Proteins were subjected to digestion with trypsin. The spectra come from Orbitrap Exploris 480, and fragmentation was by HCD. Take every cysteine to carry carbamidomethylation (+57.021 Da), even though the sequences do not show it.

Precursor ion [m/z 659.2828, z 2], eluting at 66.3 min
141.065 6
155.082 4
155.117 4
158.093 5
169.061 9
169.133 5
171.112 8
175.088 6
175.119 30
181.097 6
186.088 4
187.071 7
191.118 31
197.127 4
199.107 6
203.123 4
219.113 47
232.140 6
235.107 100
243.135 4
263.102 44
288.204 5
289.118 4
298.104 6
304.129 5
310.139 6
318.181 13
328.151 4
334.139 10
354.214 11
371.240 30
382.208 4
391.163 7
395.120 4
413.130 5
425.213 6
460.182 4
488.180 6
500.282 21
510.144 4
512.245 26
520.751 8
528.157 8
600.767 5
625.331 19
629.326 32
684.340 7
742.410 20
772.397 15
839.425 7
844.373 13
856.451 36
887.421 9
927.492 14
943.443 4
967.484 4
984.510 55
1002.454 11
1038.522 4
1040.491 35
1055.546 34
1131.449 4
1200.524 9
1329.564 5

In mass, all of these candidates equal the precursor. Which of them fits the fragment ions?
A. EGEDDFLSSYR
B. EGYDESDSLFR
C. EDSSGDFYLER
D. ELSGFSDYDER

EGEDDFLSSYR (A). Matched ions (b and y): 8 for A, 2 for B, 1 for C and 2 for D.

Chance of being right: 99%
Assigned peaks:
mz,ion
158.093,y1-NH3
169.061,b2-H2O
175.119,y1
187.071,b2
298.104,b3-H2O
413.130,b4-H2O
425.213,y3
512.245,y4
528.157,b5-H2O
625.331,y5
772.397,y6
887.421,y7
1002.454,y8
Probable co-eluting peptide: DFAGANLEEPVR (2+, m/z 659.32): b2 263.102, b3 334.139, y3 371.240, b4 391.163, y4 500.282, y5 629.326, y6 742.410, y7 856.451, y8 927.492, y9 984.510, y10 1055.546